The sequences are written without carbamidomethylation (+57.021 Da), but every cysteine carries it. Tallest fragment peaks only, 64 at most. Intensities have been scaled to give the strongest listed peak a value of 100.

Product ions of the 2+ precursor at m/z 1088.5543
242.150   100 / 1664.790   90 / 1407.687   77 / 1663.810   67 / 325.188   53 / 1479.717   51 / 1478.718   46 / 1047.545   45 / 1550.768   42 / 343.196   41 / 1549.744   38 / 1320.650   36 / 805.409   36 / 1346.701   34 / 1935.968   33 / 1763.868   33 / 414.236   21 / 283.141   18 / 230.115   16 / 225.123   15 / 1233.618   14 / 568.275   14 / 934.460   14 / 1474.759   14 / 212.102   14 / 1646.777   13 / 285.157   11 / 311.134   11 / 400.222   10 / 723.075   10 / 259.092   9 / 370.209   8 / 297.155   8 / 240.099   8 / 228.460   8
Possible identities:
1. IQTAVNAASSWLESNREATK | 99%
Modified residues: none
Theoretical neutral mass: 2175.0920 Da
Intensity explained: 67%
Bond coverage: 12 of 19
Taxon: Leishmania mexicana
Measured neutral mass: 2175.094 Da
Peaks accounted for:
805.409,y7
934.460,y8 +E
1047.545,y9 +L
1233.618,y10 +W
1320.650,y11 +S
1407.687,y12 +S
1478.718,y13 +A
1549.744,y14 +A
1663.810,y15 +N
242.150,b2 +IQ
343.196,b3 +T
414.236,b4 +A
1646.777,y15-17
225.123,b2-17
325.188,b3-18
212.102,int. QT-18
230.115,int. QT
285.157,int. AVN
1479.717,y13 M+1

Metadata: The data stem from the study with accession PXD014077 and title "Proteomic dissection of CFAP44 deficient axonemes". Sample: Leishmania mexicana MHOM/GT/2001/U1103. Sample details: strain: MHOM/GT/2001/U1103 Cas9 T7; material: flagellar skeletons (axonemes) of promastigotes; genotype: parental (Cas9 T7); extract: detergent- and salt-insoluble flagellar skeleton fraction. Digestion: trypsin. Mass spectrometer: Q Exactive. Fragmentation method: HCD.